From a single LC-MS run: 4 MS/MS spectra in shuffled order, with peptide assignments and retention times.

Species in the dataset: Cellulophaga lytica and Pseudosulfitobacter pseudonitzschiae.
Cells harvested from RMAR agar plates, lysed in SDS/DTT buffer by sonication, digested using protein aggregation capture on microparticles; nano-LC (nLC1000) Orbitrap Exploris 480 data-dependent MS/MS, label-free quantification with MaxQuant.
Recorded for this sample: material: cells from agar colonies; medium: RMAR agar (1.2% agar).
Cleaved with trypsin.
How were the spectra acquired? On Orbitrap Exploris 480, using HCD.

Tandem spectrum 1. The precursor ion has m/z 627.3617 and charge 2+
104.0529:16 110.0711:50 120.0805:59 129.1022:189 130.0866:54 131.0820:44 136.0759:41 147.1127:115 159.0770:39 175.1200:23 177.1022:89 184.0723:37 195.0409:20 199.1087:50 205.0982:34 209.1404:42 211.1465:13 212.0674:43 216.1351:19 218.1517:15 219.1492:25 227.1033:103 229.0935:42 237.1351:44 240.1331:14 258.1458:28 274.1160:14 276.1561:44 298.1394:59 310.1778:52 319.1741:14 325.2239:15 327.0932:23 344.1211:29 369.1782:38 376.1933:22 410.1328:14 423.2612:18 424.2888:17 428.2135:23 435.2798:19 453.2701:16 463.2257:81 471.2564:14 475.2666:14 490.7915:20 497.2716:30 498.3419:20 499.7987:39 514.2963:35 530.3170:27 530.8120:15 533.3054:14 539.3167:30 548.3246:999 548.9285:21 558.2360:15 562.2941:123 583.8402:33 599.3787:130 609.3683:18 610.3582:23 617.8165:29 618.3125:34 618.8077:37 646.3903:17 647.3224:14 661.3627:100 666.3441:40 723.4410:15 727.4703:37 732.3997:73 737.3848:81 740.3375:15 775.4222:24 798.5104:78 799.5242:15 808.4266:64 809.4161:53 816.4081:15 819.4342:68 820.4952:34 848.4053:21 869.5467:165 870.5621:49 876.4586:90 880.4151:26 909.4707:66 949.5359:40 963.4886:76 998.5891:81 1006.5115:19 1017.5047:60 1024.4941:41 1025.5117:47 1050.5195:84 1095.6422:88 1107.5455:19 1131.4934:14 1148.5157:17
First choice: SAPEAAKPLLEK [99%]
Interpreted peaks:
* 129.1022 = y1-H2O
* 130.0866 = y1-NH3
* 131.0820 = a2
* 147.1127 = y1
* 159.0770 = b2
* 258.1458 = y2-H2O
* 276.1561 = y2
* 298.1394 = int(APE)
* 369.1782 = int(APEA)
* 435.2798 = y8 2+
* 453.2701 = int(PLLE)
* 490.7915 = y9-H2O 2+
* 497.2716 = int(PEAAK)
* 499.7987 = y9 2+
* 539.3167 = y10-H2O 2+
* 548.3246 = y10 2+
* 583.8402 = y11 2+
* 599.3787 = y5
* 727.4703 = y6
* 798.5104 = y7
* 869.5467 = y8
* 998.5891 = y9
* 1095.6422 = y10
Retention time: 15.5 min

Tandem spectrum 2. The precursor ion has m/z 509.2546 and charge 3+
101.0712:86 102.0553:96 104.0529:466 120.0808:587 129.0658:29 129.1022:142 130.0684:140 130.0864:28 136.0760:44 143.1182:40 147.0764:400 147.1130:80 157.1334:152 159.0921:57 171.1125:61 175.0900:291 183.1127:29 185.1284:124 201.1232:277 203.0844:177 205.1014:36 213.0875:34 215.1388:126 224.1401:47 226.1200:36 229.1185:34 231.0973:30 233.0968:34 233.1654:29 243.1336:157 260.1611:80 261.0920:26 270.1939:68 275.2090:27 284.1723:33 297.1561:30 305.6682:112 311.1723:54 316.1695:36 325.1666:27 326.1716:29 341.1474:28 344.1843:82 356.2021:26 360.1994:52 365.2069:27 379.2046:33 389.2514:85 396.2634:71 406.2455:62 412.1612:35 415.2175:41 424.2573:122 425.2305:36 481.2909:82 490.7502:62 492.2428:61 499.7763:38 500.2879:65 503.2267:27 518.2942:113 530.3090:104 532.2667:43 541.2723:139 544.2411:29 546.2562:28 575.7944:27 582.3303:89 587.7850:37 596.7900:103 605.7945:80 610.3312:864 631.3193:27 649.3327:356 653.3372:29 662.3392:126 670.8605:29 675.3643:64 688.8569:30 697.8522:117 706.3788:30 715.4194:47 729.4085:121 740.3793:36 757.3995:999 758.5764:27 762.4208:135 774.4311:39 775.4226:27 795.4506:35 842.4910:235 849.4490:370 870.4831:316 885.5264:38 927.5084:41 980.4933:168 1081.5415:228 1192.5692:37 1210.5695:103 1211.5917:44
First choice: MALETMSIMENKK [99%]
Interpreted peaks:
* 102.0553 = immonium E
* 104.0529 = immonium M
* 129.1022 = y1-H2O
* 130.0864 = y1-NH3
* 147.1130 = y1
* 175.0900 = a2
* 203.0844 = b2
* 275.2090 = y2
* 316.1695 = b3
* 325.1666 = y5 2+
* 326.1716 = int(LET-H2O)
* 344.1843 = int(LET)
* 389.2514 = y3
* 415.2175 = int(ALET)
* 425.2305 = y7 2+
* 490.7502 = y8 2+
* 500.2879 = y4-H2O
* 503.2267 = int(MENK)
* 518.2942 = y4
* 532.2667 = y9-H2O 2+
* 541.2723 = y9 2+
* 546.2562 = b5
* 596.7900 = y10-H2O 2+
* 605.7945 = y10 2+
* 631.3193 = y5-H2O
* 649.3327 = y5
* 653.3372 = y11-H2O 2+
* 662.3392 = y11 2+
* 688.8569 = y12-H2O 2+
* 697.8522 = y12 2+
* 762.4208 = y6
* 849.4490 = y7
* 980.4933 = y8
* 1081.5415 = y9
* 1192.5692 = y10-H2O
* 1210.5695 = y10
Retention time: 27.4 min

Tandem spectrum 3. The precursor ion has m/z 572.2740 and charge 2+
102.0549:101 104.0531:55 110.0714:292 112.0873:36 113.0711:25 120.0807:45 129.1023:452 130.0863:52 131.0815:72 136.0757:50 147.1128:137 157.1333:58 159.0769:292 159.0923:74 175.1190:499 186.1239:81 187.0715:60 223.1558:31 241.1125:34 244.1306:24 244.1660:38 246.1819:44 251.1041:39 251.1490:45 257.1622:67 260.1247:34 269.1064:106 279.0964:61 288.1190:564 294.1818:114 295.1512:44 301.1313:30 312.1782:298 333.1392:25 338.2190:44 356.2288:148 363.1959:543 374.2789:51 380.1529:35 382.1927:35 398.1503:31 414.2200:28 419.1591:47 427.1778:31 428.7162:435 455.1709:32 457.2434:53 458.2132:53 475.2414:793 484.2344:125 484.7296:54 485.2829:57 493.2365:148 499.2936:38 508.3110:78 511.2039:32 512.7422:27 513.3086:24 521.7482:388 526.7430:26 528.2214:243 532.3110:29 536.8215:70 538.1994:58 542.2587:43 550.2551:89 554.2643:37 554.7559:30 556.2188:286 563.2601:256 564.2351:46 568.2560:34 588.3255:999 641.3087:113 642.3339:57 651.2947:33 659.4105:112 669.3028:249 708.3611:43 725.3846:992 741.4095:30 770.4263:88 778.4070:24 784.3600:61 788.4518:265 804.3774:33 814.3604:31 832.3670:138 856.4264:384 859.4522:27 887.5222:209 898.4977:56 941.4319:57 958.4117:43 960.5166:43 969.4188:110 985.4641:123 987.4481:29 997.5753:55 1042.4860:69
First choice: TGEMHLYHR [99%]
Interpreted peaks:
* 102.0549 = immonium E
* 104.0531 = immonium M
* 110.0714 = immonium H
* 112.0873 = immonium R-NH3
* 131.0815 = a2
* 136.0757 = immonium Y
* 159.0769 = b2
* 175.1190 = y1
* 187.0715 = int(GE)
* 223.1558 = int(HL-CO)
* 241.1125 = int(MH-CO)
* 251.1490 = int(HL)
* 260.1247 = a3
* 269.1064 = int(MH)
* 288.1190 = b3
* 295.1512 = y2-NH3
* 301.1313 = int(YH)
* 312.1782 = y2
* 363.1959 = y5 2+
* 382.1927 = int(MHL)
* 398.1503 = int(EMH)
* 419.1591 = b4
* 428.7162 = y6 2+
* 455.1709 = int(GEMH)
* 458.2132 = y3-NH3
* 475.2414 = y3
* 484.2344 = y7-H2O 2+
* 484.7296 = y7-NH3 2+
* 493.2365 = y7 2+
* 512.7422 = y8-H2O 2+
* 521.7482 = y8 2+
* 528.2214 = a5
* 556.2188 = b5
* 588.3255 = y4
* 641.3087 = a6
* 651.2947 = b6-H2O
* 669.3028 = b6
* 708.3611 = y5-NH3
* 725.3846 = y5
* 814.3604 = b7-H2O
* 832.3670 = b7
* 856.4264 = y6
* 941.4319 = a8
* 969.4188 = b8
* 985.4641 = y7
* 1042.4860 = y8
Retention time: 15.6 min

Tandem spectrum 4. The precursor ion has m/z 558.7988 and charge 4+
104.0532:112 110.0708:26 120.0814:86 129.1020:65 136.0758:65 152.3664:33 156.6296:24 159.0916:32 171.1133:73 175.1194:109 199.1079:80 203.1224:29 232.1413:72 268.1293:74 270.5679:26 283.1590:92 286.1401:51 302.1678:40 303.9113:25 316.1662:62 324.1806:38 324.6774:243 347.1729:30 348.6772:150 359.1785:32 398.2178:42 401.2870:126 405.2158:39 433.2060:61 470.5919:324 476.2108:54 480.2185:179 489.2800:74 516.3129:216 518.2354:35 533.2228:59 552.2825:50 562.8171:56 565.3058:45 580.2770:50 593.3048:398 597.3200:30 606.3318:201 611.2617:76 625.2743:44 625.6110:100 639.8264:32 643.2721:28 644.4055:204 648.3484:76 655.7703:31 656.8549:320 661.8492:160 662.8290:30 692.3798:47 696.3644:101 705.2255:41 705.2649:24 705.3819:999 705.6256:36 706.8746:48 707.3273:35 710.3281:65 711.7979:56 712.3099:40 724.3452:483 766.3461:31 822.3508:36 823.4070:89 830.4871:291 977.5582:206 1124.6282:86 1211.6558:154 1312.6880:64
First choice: LDHNLMVPTSFFWKDLLR [99%]
Interpreted peaks:
* 104.0532 = immonium M
* 110.0708 = immonium H
* 120.0814 = immonium F
* 159.0916 = immonium W
* 171.1133 = int(PT-CO)
* 175.1194 = y1
* 199.1079 = int(PT)
* 268.1293 = int(PTS-H2O)
* 286.1401 = int(PTS)
* 401.2870 = y3
* 433.2060 = int(PTSF)
* 470.5919 = y11 3+
* 480.2185 = b4
* 489.2800 = y7 2+
* 516.3129 = y4
* 562.8171 = y8 2+
* 565.3058 = a5
* 580.2770 = int(PTSFF)
* 593.3048 = b5
* 597.3200 = y9-H2O 2+
* 606.3318 = y9 2+
* 644.4055 = y5
* 648.3484 = y10-NH3 2+
* 656.8549 = y10 2+
* 705.3819 = y11 2+
* 707.3273 = b6-NH3
* 724.3452 = b6
* 823.4070 = b7
* 830.4871 = y6
* 977.5582 = y7
* 1124.6282 = y8
* 1211.6558 = y9
* 1312.6880 = y10
Retention time: 45.8 min